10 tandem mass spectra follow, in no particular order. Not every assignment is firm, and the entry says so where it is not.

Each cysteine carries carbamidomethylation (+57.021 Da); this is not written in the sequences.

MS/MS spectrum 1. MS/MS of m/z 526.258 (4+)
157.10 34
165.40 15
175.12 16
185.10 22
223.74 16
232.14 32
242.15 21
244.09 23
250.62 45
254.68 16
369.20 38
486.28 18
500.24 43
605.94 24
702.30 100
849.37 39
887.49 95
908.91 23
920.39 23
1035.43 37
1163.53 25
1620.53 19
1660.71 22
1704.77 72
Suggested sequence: VGLQNEAQVKDAFSDMHGR
Match probability: 99%
Fragment ions: b2 (157.10), y1 (175.12), y3++ (185.10), y2 (232.14), internal LQ (242.15), internal NE (244.09), y4++ (250.62), y3 (369.20), y4 (500.24), y6 (702.30), y7 (849.37), y8 (920.39), y9 (1035.43), y10 (1163.53), y15 (1704.77)

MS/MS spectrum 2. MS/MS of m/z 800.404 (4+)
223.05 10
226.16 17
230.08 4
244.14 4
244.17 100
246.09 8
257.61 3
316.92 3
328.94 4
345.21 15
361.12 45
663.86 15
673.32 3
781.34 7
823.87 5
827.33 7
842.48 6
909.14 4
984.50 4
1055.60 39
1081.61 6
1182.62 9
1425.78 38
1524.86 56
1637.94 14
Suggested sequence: MNDLSEHFKSNEEIVVVGDGRPMGIVTPK
Match probability: 90%
Fragment ions: y2-H2O (226.16), internal ND (230.08), y2 (244.17), b2 (246.09), y3 (345.21), b3 (361.12), y13++ (663.86), b13++ (781.34), b7 (827.33), y8 (842.48), y25+++ (909.14), y10 (1055.60), y14 (1425.78), y15 (1524.86), y16 (1637.94)

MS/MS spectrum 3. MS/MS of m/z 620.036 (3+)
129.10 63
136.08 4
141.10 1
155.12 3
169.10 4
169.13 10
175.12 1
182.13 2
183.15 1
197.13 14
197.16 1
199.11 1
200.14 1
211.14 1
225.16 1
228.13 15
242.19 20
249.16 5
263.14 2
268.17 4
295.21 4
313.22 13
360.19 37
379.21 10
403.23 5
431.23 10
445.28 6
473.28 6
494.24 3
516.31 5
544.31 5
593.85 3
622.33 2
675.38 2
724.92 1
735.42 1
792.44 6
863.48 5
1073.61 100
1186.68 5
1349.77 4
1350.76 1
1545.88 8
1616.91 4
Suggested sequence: LKAPVYIPLAGLKDFGR
Match probability: 99%
Fragment ions: immonium Y (136.08), internal AP-CO (141.10), internal AP (169.10), y1 (175.12), internal IP-CO (183.15), b4-NH3++ (197.13), internal KA (200.14), internal IP (211.14), b2-NH3 (225.16), b2 (242.19), internal VY (263.14), internal APV (268.17), b3-H2O (295.21), b3 (313.22), internal PVY (360.19), y3 (379.21), internal APVY (431.23), internal PVYI (473.28), y4 (494.24), y11++ (593.85), y5 (622.33), y12++ (675.38), y13++ (724.92), y6 (735.42), y7 (792.44), y8 (863.48), y10 (1073.61), y11 (1186.68), y12 (1349.77), y14 (1545.88), y15 (1616.91)

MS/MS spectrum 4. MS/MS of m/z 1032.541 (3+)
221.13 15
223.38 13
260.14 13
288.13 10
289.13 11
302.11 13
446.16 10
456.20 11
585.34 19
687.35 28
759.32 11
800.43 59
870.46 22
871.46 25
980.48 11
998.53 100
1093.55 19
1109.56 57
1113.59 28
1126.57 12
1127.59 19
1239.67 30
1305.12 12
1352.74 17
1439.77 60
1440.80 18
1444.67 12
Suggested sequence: KCDLGIIANQSEDIVSLLQGAGLDKYFK
Match probability: 90%
Fragment ions: b2 (289.13), y4 (585.34), b6 (687.35), b7 (800.43), y7 (870.46), b8 (871.46), y9 (998.53), y10-NH3 (1109.56), b10 (1113.59), y10 (1126.57), y11 (1239.67), y12 (1352.74), y13 (1439.77), b13 (1444.67)

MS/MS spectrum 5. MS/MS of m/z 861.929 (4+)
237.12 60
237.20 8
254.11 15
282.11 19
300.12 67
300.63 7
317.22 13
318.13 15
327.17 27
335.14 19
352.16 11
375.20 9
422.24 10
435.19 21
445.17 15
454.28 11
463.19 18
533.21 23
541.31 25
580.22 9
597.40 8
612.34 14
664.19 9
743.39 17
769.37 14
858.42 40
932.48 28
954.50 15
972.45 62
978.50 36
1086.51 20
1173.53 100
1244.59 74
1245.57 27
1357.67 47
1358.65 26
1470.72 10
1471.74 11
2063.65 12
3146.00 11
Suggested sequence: ESTYGNPQTIEEALAKEIILASNNDMASHAVK
Match probability: 90%
Fragment ions: b3-H2O (300.12), y3 (317.22), b3 (318.13), internal PQT (327.17), internal YGN (335.14), y4 (454.28), b4-H2O (463.19), y5 (541.31), y6 (612.34), y7 (743.39), y8 (858.42), y9 (972.45), y10 (1086.51), y11 (1173.53), y12 (1244.59), y13 (1357.67), y14 (1470.72)

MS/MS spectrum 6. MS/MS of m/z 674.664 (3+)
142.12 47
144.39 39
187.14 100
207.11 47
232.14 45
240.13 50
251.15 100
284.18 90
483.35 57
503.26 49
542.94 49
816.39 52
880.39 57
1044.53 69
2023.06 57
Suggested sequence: LTDEEKYVLDGQQEAAGR
Match probability: 60%
Fragment ions: a2 (187.14), y2 (232.14), y5 (503.26), y8 (816.39)

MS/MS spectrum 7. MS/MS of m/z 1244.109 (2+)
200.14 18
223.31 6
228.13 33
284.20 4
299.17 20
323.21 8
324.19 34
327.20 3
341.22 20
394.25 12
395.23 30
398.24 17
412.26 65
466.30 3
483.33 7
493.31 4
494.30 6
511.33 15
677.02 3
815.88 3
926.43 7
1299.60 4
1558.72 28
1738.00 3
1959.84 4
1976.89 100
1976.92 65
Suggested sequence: QVIAVPSSFPYGSLDEMVSDFAK
Match probability: 90%
Fragment ions: a2 (200.14), b2 (228.13), internal VIA (284.20), b3-H2O (323.21), b3-NH3 (324.19), b3 (341.22), b4-H2O (394.25), b4-NH3 (395.23), b4 (412.26), a5 (483.33), b5-H2O (493.31), b5-NH3 (494.30), b5 (511.33), y8 (926.43), y14 (1558.72), y18 (1976.89)

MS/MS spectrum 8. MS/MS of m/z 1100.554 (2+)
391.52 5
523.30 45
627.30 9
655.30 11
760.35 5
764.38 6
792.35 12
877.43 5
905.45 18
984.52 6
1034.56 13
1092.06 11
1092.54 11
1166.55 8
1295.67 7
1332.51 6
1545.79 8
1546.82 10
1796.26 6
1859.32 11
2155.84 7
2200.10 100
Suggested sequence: AFANNHHLNFPVLSDYGRK
Match probability: 90%
Fragment ions: y4 (523.30), a6 (627.30), b6 (655.30), b7 (792.35), b8 (905.45), y9 (1034.56), precursor-NH3++ (1092.06), b10 (1166.55), y11 (1295.67), y13 (1545.79), precursor (2200.10)

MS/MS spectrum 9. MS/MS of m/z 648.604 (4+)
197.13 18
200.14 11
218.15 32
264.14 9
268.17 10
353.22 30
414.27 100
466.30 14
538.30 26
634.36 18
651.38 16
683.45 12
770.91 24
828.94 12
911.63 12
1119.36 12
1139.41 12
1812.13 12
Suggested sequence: ANPVGVLITADEEGEDAKVVAVPVAK
Match probability: 60%
Fragment ions: internal PV (197.13), y2-H2O (200.14), y2 (218.15), internal AVP (268.17), internal PVGV (353.22), y4 (414.27), internal PVGVL (466.30), b6 (538.30), b7-NH3 (634.36), b7 (651.38), y7 (683.45), y15++ (770.91)

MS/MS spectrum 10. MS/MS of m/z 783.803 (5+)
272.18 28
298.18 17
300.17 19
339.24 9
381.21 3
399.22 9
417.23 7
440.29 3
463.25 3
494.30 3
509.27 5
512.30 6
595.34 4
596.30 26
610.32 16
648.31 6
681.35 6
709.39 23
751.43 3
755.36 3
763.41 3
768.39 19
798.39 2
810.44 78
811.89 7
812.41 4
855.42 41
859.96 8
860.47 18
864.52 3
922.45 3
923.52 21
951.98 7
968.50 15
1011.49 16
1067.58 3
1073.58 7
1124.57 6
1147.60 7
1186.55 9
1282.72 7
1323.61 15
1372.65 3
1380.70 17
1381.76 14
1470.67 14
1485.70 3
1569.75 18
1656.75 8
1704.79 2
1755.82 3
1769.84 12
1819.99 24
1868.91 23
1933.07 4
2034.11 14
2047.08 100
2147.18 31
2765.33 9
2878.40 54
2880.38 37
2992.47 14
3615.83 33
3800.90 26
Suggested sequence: IWNADRVWVTEDHFVPAADRVSAENIITLSNFTK
Match probability: 90%
Fragment ions: a2 (272.18), b2 (300.17), y4 (509.27), y5 (596.30), y6 (709.39), y7 (810.44), b13++ (811.89), b24+++ (922.45), y8 (923.52), y20++ (1073.58), b12 (1485.70), b14 (1769.84), b15 (1868.91), y19 (2047.08), b24 (2765.33), b26 (2992.47), y32 (3615.83)

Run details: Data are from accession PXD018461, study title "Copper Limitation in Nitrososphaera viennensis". Source species: Nitrososphaera viennensis EN76. Enzyme: trypsin. The spectra were recorded on Q Exactive Plus. Processing: isotope clusters collapsed and converted to charge 1; other peaks left as measured.